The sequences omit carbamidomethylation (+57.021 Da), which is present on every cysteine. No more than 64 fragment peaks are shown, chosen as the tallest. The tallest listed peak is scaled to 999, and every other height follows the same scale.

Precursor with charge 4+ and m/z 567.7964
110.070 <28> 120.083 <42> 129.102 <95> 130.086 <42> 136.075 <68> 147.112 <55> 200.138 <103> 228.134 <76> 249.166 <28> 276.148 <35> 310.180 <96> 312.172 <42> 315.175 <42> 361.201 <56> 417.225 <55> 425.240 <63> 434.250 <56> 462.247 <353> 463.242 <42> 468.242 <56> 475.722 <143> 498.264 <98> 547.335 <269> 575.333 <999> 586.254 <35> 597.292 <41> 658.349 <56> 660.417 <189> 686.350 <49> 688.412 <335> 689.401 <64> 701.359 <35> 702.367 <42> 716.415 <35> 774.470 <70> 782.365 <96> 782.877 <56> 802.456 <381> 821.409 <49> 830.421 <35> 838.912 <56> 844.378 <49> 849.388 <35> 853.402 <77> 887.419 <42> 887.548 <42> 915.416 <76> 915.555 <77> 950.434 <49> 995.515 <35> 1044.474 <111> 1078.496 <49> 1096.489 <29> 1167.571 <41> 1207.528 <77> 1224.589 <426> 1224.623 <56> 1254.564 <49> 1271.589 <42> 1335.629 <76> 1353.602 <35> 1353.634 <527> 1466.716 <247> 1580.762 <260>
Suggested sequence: RGTFLINLEGGDIREESAYK
Posterior probability: 0.99
Modified residues: none
Mass error: +0.8 ppm
Matched intensity: 76%
Bonds covered: 13 of 19
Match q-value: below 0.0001
From protein: Isoleucine--tRNA ligase, mitochondrial (IARS2, A0A0B8RZH4)
Location: 885-904
Measured neutral mass: 2267.156 Da
Explained peaks:
110.070 <28>[none] 120.083 <42>[Imm-F] 129.102 <95>[y1-H2O] 130.086 <42>[y1-NH3] 136.075 <68>[Imm-Y] 147.112 <55>[y1] 200.138 <103>[internal IN-CO] 228.134 <76>[internal IN] 249.166 <28>[none] 276.148 <35>[none] 310.180 <96>[y2] 312.172 <42>[none] 315.175 <42>[b3] 361.201 <56>[none] 417.225 <55>[none] 425.240 <63>[none] 434.250 <56>[a4] 462.247 <353>[b4] 463.242 <42>[none] 468.242 <56>[y4] 475.722 <143>[none] 498.264 <98>[y8^2] 547.335 <269>[a5] 575.333 <999>[b5] 586.254 <35>[none] 597.292 <41>[y5] 658.349 <56>[none] 660.417 <189>[a6] 686.350 <49>[none] 688.412 <335>[b6] 689.401 <64>[none] 701.359 <35>[none] 702.367 <42>[none] 716.415 <35>[none] 774.470 <70>[a7] 782.365 <96>[y14-NH3^2] 782.877 <56>[none] 802.456 <381>[b7] 821.409 <49>[none] 830.421 <35>[none] 838.912 <56>[y15-NH3^2] 844.378 <49>[none] 849.388 <35>[none] 853.402 <77>[none] 887.419 <42>[none] 887.548 <42>[a8] 915.416 <76>[none] 915.555 <77>[b8] 950.434 <49>[none] 995.515 <35>[y8] 1044.474 <111>[none] 1078.496 <49>[none] 1096.489 <29>[none] 1167.571 <41>[y10] 1207.528 <77>[none] 1224.589 <426>[y11] 1224.623 <56>[none] 1254.564 <49>[none] 1271.589 <42>[none] 1335.629 <76>[y12-H2O] 1353.602 <35>[none] 1353.634 <527>[y12] 1466.716 <247>[y13] 1580.762 <260>[y14]

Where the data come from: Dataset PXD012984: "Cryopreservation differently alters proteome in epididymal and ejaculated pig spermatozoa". The sample under study is from Sus scrofa domesticus. Sample details: material: spermatozoa. The proteins had been digested by trypsin. Instrument | TripleTOF 5600.